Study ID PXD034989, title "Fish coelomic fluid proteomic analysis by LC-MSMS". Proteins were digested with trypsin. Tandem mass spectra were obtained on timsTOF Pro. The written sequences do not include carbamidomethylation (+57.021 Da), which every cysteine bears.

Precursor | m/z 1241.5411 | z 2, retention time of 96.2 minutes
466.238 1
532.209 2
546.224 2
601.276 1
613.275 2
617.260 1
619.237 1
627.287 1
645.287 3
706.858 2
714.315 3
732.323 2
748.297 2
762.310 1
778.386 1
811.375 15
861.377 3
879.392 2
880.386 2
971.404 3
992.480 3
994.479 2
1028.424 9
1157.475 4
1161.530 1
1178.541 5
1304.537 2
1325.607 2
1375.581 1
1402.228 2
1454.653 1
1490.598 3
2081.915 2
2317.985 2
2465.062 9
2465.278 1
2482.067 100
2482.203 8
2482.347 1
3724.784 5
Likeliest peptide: VDDAMLSFLDAFEGCPTM[+15.9949]YQR - almost certain
Modifications: oxidation on M18; Formula: C107H160N26O36S3; Backbone bonds with an ion: 15 of 20; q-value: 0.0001; From protein: Gamma-glutamylaminecyclotransferase (GGACT, A0A674DMW8); Neutral mass: 2481.068 Da; Order not shown by the fragments: V1-A4, Y19-R21
Explained peaks: y3 (466.238), b5 (532.209), y4 (613.275), b6-H2O (627.287), b6 (645.287), y5 (714.315), b7 (732.323), y6 (811.375), b8-H2O (861.377), b8 (879.392), y7 (971.404), b9 (992.480), y8 (1028.424), y9 (1157.475), b11 (1178.541), y10 (1304.537), b12 (1325.607), y11 (1375.581), b13 (1454.653), y12 (1490.598), y17 (2081.915), precursor (2482.067)